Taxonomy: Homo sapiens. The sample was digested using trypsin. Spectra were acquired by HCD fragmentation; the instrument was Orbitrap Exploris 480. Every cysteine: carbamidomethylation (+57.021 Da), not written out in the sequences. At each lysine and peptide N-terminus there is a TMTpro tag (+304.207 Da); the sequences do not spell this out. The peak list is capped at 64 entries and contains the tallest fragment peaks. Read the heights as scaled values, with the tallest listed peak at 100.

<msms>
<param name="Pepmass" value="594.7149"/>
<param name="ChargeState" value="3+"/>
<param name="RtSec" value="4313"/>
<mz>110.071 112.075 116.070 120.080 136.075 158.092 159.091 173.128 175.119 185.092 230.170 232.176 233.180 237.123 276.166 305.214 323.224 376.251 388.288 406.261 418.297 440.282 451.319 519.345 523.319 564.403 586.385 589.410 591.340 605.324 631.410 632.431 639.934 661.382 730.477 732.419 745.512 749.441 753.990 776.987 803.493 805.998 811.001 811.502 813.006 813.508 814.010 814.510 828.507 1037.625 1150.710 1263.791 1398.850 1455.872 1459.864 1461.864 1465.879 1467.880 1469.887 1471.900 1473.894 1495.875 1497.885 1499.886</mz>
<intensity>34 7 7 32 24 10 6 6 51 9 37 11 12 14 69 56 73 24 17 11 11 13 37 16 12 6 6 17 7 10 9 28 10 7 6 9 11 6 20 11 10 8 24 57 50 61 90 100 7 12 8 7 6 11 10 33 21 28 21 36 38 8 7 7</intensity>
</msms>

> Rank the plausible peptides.
TLLIKTVETR (confidence 0.99)

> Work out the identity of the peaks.
175.119: y1 +R; 276.166: y2 +T; 605.324: y5 +TVE; 1037.625: y6 +K; 1150.710: y7 +I; 1263.791: y8 +L; 406.261: b1 +T; 519.345: b2 +L; 632.431: b3 +L; 745.512: b4 +I; 589.410: b5++ +K; 639.934: b6++ +T; 753.990: b8++ +VE; 158.092: y1-NH3; 305.214: tag ion

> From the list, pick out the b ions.
b1, b2, b3, b4, b5, b6 and b8.